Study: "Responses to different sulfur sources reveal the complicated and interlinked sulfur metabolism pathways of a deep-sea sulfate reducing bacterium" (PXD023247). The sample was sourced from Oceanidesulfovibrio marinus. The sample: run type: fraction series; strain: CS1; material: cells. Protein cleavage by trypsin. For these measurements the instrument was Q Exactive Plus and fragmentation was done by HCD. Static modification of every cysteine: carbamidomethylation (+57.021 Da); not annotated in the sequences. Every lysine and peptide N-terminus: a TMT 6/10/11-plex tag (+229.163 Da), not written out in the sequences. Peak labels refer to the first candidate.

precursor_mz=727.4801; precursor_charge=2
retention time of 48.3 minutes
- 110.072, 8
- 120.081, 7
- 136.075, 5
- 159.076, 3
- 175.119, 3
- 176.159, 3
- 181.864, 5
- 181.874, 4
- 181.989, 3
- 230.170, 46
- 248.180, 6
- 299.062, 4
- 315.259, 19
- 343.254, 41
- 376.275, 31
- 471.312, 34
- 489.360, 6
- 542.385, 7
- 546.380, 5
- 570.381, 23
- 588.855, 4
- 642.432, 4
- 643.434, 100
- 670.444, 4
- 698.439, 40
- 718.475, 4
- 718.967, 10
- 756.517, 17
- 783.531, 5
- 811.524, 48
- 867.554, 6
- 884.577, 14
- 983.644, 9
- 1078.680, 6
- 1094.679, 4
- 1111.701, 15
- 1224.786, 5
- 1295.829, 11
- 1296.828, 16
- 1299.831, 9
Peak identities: 376.28 (y1 +K) | 489.36 (y2 +L) | 546.38 (y3 +G) | 643.43 (y4 +P) | 756.52 (y5 +L) | 884.58 (y6 +Q) | 983.64 (y7 +V) | 1111.70 (y8 +Q) | 343.25 (b1 +I) | 471.31 (b2 +Q) | 570.38 (b3 +V) | 698.44 (b4 +Q) | 811.52 (b5 +L) | 1078.68 (b8 +PGL) | 867.55 (y6-NH3) | 1094.68 (y8-NH3) | 315.26 (a1) | 542.39 (a3) | 670.44 (a4) | 783.53 (a5) | 718.48 (prec-H2O++) | 718.97 (prec-NH3++) | 230.17 (whole tag)
Assignment: IQVQLPGLK - 99%
Mods: only the fixed ones
Molecular formula: C62[13C]8H122N14[15N]2O16
Theoretical neutral mass: 1452.9434 Da
Mass error: +1.6 ppm
Matched intensity: 83%
Bond coverage: 8 of 8
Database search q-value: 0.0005
Source protein: Protein translocase subunit SecD (secD, A0A6P1ZJF9)
Order not fixed by the main ion series: none